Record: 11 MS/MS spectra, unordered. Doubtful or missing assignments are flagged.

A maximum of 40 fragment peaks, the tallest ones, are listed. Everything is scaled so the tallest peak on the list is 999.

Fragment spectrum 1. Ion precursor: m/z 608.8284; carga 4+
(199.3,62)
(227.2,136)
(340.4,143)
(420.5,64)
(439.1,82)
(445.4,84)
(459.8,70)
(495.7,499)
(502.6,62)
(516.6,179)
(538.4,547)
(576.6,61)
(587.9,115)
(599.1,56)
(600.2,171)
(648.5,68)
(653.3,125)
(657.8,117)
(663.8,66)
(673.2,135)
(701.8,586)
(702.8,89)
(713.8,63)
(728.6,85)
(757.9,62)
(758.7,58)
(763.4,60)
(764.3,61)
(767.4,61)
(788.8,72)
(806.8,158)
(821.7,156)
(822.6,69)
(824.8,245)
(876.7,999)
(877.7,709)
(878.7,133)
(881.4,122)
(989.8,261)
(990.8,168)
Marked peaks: 701.8 [y13++] | 538.4 [y15+++ or b16+++] | 516.6 [b10++ or y9++] | 806.8 [b16++ or y15++] | 673.2 [y12++] | 657.8 [y18+++ or b19-H2O+++] | 757.9 [y14++]
Putative peptide: LHPGGPFDPLGLAKDPDNFALLK
Confidence: 0.90
Formula: C114H174N28O31
Error: -2.3 ppm
Intensity explained: 25%
Observed mass: 2431.284 Da

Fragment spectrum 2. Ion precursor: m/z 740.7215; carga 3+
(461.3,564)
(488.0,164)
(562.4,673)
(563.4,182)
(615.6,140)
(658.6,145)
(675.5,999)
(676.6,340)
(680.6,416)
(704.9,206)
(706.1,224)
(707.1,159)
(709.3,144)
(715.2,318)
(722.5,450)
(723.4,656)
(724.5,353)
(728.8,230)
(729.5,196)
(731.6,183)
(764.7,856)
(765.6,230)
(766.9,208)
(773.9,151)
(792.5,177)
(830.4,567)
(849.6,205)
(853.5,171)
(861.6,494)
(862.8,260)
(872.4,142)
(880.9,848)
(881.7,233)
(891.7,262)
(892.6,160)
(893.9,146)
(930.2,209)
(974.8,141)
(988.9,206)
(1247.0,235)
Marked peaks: 675.5 [y6] | 764.7 [b14-H2O++] | 880.9 [b16++] | 562.4 [y5] | 830.4 [b15++] | 461.3 [y4] | 861.6 [y8] | 680.6 [b12++] | 676.6 [y6 isotope] | 715.2 [y13++] | 891.7 [b8] | 1247.0 [b11] | 706.1 [y13-H2O++] | 563.4 [y5 isotope] | 792.5 [b7] | 853.5 [y15++] | 488.0 [y9++] | 892.6 [b8 isotope] | 974.8 [y9]
Putative peptide: DTGLEYLVNQLISVITNDGR
Confidence: 0.90
Formula: C96H158N26O34
Error: -0.3 ppm
Intensity explained: 62%
Observed mass: 2219.143 Da

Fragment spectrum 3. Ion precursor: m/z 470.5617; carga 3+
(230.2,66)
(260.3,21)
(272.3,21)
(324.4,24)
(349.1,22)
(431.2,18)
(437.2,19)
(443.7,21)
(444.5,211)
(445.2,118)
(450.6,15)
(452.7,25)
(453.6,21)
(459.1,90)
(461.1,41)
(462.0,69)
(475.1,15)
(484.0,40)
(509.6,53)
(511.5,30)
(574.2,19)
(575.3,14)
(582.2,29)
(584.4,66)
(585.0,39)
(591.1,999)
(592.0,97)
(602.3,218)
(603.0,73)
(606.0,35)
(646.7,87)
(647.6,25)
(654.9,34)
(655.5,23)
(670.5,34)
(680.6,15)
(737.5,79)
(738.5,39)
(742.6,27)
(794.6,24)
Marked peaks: 591.1 [y10++] | 444.5 [y4] | 230.2 [b2] | 654.9 [y11++] | 260.3 [y2]
Putative peptide: TQYSFSHDPSLK
Confidence: 0.99
Formula: C63H92N16O21
Error: +0.7 ppm
Intensity explained: 46%
Observed mass: 1408.663 Da

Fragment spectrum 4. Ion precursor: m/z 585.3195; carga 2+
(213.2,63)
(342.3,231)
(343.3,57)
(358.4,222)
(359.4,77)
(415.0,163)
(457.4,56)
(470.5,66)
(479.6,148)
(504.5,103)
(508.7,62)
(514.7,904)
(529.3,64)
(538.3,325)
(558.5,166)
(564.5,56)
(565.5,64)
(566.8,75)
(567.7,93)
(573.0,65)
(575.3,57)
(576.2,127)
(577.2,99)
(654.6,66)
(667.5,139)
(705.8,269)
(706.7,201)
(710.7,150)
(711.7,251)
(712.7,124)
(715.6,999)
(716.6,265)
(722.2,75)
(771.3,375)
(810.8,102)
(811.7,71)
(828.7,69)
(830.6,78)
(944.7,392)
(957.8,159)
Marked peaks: 715.6 [y6] | 716.6 [y6 isotope] | 358.4 [y6++ or b3] | 576.2 [precursor-H2O++]
Putative peptide: EVEPFPPKAR
Confidence: 0.60
Observed mass: 1168.624 Da

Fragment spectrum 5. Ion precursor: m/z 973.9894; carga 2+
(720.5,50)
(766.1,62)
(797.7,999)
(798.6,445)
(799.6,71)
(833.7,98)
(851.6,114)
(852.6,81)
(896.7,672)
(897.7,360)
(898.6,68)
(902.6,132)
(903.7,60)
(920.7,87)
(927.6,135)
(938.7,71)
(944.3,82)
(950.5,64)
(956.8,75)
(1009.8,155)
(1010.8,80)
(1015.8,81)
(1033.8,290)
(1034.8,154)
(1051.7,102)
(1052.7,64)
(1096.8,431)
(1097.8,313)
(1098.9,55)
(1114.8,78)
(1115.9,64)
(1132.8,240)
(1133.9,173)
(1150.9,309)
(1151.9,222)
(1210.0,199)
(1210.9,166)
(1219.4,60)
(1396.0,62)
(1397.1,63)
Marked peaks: 797.7 [y6] | 896.7 [y7] | 798.6 [y6 isotope] | 1096.8 [y9] | 897.7 [y7 isotope] | 1097.8 [y9 isotope] | 1150.9 [b10] | 1033.8 [b9-H2O] | 1132.8 [b10-H2O] | 1151.9 [b10 isotope] | 1210.0 [y10] | 1133.9 [b10-H2O isotope] | 1210.9 [y10 isotope] | 1009.8 [y8] | 1034.8 [b9-H2O isotope] | 851.6 [b7] | 1051.7 [b9] | 833.7 [b7-H2O] | 920.7 [b8-H2O] | 1010.8 [y8 isotope] | 1052.7 [b9 isotope] | 1397.1 [y11 isotope] | 1396.0 [y11] | 720.5 [b6-H2O]
Putative peptide: AYETSWLSIVPWGFYK
Confidence: 0.90
Formula: C97H131N19O24
Error: +1.4 ppm
Intensity explained: 83%
Observed mass: 1945.964 Da

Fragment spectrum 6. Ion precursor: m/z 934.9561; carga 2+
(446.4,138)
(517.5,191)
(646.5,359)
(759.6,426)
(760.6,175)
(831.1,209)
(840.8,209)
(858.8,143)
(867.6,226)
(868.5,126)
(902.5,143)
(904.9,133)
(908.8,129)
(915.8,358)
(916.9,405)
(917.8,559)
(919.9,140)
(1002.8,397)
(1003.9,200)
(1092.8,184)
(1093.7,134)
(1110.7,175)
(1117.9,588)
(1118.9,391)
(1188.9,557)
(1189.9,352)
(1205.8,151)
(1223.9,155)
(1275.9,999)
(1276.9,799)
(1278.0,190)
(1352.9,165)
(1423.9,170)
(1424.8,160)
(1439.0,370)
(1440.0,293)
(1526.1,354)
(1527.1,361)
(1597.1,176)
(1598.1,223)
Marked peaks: 1275.9 [y12] | 1276.9 [y12 isotope] | 1117.9 [y10] | 1188.9 [y11] | 759.6 [y6] | 1002.8 [y9] | 1118.9 [y10 isotope] | 1439.0 [y13] | 1527.1 [y14 isotope] | 646.5 [y5] | 915.8 [y8] | 1526.1 [y14] | 1189.9 [y11 isotope] | 1440.0 [y13 isotope] | 867.6 [b9] | 840.8 [y7-H2O or y16-H2O++] | 1003.9 [y9 isotope] | 517.5 [y4] | 1092.8 [b12-H2O] | 1597.1 [y15] | 1110.7 [b12] | 760.6 [y6 isotope] | 1423.9 [b15] | 1352.9 [b14] | 1424.8 [b15 isotope] | 1223.9 [b13] | 1205.8 [b13-H2O] | 858.8 [y7] | 446.4 [y3] | 868.5 [b9 isotope]
Putative peptide: NGTASYSADSGVIEAWIK
Confidence: 0.99
Formula: C82H125N21O29
Error: +1.3 ppm
Intensity explained: 80%
Observed mass: 1867.898 Da

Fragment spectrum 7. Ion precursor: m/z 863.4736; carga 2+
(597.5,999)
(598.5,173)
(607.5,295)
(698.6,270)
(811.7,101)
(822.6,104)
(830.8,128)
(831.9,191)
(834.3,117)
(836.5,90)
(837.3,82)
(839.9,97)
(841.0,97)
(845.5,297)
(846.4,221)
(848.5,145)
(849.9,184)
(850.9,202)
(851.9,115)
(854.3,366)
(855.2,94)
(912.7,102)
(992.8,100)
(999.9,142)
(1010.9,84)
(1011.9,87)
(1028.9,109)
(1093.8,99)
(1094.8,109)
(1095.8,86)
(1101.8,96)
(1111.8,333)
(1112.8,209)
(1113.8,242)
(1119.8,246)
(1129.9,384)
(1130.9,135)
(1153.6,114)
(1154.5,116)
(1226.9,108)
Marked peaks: 597.5 [y5] | 1129.9 [b11] | 854.3 [precursor-H2O++] | 1111.8 [b11-H2O] | 698.6 [y6] | 1113.8 [y10] | 598.5 [y5 isotope] | 999.9 [y9] | 1130.9 [b11 isotope] | 1028.9 [b10] | 1226.9 [y11 or b12] | 912.7 [y8] | 811.7 [y7] | 1010.9 [b10-H2O]
Putative peptide: ELGSLLNSTLTPPEVR
Confidence: 0.90
Formula: C75H128N20O26
Error: +1.0 ppm
Intensity explained: 49%
Observed mass: 1724.933 Da

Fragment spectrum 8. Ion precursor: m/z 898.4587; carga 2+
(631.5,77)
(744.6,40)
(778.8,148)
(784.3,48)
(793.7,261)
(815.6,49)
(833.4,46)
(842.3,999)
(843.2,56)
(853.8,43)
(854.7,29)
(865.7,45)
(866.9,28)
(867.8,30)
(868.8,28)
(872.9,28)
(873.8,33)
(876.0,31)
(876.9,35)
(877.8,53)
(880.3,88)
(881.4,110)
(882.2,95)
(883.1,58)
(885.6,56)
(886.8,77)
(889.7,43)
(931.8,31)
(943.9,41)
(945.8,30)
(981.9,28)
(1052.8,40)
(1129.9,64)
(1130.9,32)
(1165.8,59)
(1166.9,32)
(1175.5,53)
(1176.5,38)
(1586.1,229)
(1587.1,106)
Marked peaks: 842.3 [y16++] | 793.7 [y15++] | 1586.1 [y15] | 1587.1 [y15 isotope] | 631.5 [y6] | 1129.9 [y10] | 1165.8 [b11] | 815.6 [y8] | 889.7 [precursor-H2O++] | 853.8 [b8] | 943.9 [y9] | 1052.8 [b10] | 744.6 [y7] | 1130.9 [y10 isotope] | 1166.9 [b11 isotope] | 854.7 [b8 isotope] | 981.9 [b9]
Putative peptide: IPPGSSQWQAIANEAAR
Confidence: 0.90
Formula: C78H122N24O25
Error: +0.9 ppm
Intensity explained: 64%
Observed mass: 1794.903 Da

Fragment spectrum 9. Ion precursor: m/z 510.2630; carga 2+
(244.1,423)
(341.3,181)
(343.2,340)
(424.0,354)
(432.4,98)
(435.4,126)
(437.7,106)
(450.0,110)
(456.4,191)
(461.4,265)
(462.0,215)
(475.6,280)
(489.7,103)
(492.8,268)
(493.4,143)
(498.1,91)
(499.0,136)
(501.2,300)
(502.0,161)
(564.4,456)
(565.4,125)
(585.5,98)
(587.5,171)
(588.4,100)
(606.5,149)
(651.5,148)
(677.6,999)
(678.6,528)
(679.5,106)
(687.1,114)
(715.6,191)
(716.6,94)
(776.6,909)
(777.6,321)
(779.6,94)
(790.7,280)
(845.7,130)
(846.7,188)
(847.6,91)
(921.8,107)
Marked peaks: 677.6 [y5] | 776.6 [y6] | 678.6 [y5 isotope] | 564.4 [y4] | 244.1 [b2] | 343.2 [b3] | 777.6 [y6 isotope] | 501.2 [precursor-H2O++] | 456.4 [b4] | 845.7 [b7] | 435.4 [y3] | 565.4 [y4 isotope] | 585.5 [b5]
Putative peptide: DQVLEM(ox)IR
Confidence: 0.99
Formula: C42H74N12O15S
Error: -0.3 ppm
Intensity explained: 53%
Observed mass: 1018.511 Da

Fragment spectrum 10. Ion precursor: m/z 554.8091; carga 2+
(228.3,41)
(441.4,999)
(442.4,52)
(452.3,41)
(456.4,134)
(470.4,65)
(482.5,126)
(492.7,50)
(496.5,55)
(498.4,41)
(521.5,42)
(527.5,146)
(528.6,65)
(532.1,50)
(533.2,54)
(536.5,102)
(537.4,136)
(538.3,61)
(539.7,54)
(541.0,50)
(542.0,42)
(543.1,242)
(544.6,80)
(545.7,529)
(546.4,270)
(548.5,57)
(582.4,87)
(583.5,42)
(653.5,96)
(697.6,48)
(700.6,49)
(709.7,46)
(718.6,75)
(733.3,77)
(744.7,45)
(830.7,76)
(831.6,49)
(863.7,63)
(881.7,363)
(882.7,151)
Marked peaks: 441.4 [y9++] | 545.7 [precursor-H2O++] | 881.7 [y9] | 882.7 [y9 isotope] | 527.5 [y5] | 456.4 [y4] | 653.5 [b7] | 582.4 [b6] | 528.6 [y5 isotope] | 863.7 [y9-H2O] | 697.6 [y7] | 583.5 [b6 isotope] | 228.3 [b2] | 452.3 [b5-NH3] | 498.4 [y10++]
Putative peptide: LNPSGIAPSPR
Confidence: 0.99
Formula: C48H81N15O15
Error: -0.0 ppm
Intensity explained: 59%
Observed mass: 1107.604 Da

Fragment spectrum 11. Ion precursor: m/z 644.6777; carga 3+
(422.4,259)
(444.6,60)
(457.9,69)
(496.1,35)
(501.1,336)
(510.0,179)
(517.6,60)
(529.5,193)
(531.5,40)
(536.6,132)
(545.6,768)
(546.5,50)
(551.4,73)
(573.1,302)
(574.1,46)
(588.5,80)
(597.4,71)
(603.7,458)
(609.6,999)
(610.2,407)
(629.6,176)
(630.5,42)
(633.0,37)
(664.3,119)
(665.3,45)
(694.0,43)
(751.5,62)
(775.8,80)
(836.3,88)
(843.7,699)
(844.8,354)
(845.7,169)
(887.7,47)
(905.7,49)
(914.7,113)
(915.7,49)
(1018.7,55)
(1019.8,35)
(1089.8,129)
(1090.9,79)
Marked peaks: 545.6 [b10++] | 843.7 [y9] | 844.8 [y9 isotope] | 501.1 [b9-H2O++] | 422.4 [y9++] | 510.0 [b9++] | 536.6 [b10-H2O++] | 1089.8 [b10] | 664.3 [b13-H2O++] | 914.7 [y10] | 836.3 [b17-H2O++] | 588.5 [y6] | 1090.9 [b10 isotope] | 457.9 [y10++] | 517.6 [b4] | 444.6 [y4] | 1018.7 [b9] | 905.7 [b8] | 915.7 [y10 isotope] | 887.7 [b8-H2O] | 531.5 [y5] | 1019.8 [b9 isotope]
Putative peptide: RVNFTAESLAPSAGSSLPK
Confidence: 0.90
Formula: C84H138N24O28
Error: +0.0 ppm
Intensity explained: 54%
Observed mass: 1931.011 Da

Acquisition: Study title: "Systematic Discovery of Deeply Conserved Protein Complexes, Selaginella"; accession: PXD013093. The sample was prepared from Selaginella moellendorffii. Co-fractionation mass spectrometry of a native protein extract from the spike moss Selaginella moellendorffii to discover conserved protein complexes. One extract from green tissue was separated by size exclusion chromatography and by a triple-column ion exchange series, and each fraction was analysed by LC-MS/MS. Digestion protease: trypsin. Spectra from Orbitrap Fusion Lumos. Fragment tolerance: 0.5 m/z.